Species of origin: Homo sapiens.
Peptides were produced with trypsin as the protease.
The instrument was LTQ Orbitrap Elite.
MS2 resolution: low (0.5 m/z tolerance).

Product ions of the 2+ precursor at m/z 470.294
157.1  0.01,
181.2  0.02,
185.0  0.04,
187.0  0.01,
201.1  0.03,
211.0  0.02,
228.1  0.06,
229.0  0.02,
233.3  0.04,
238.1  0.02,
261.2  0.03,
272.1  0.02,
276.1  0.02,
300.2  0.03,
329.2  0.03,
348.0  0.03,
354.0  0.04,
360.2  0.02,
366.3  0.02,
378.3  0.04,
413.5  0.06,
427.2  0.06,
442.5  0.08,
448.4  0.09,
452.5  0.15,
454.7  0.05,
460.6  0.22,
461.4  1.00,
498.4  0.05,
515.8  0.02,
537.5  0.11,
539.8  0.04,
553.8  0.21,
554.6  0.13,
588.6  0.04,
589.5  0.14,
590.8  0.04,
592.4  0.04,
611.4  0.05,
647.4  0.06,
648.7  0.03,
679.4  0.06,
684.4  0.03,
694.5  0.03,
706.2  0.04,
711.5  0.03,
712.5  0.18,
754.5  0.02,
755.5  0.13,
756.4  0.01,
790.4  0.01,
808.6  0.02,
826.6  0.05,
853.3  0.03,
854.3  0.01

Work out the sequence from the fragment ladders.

A neutral mass of 938.573 Da follows from the precursor at m/z 470.294 with charge 2+.

y ions in order from the C-terminus, measured from water plus a proton (19.018):
y(n) 498.4: +479.4 = a gap (residues unknown)
y(n) 611.4: +113.0 = L/I
y(n) 712.5: +101.1 = T
y(n) 826.6: +114.1 = N
What remains between the final y ion and the whole peptide (MH+)? 113.0 = L/I

The b ladder begins at 1.007 (a proton) and is read from the N-terminus:
b2 228.1: +227.1 = a gap, perhaps A + R, or K/Q + V, or L/I + N
b3 329.2: +101.1 = T
b5 589.5: +260.3 = a gap, perhaps E + M, or F + L/I, or L/I + M(+15.99), or P + Y
The whole peptide (MH+ - H2O) lies 332.1 above the last b ion, matching a gap (residues unknown)

From b 589.5, y 498.4 and the neutral mass: 147.3 = F

So far the sequence reads LNTLF[332.1 Da], with masses in place of the unread parts. Read L as L or I.

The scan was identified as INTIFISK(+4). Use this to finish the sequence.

332.1 = ISK(+4) (calculated 332.236)
Peptide mass: 938.574 Da (calculated).

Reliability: 99%
Fragment annotation: 228.1 = b2 | 329.2 = b3 | 461.4 = parent-H2O^2 | 498.4 = y4 | 589.5 = b5 | 611.4 = y5 | 684.4 = b6-H2O | 694.5 = y6-H2O | 712.5 = y6 | 808.6 = y7-H2O | 826.6 = y7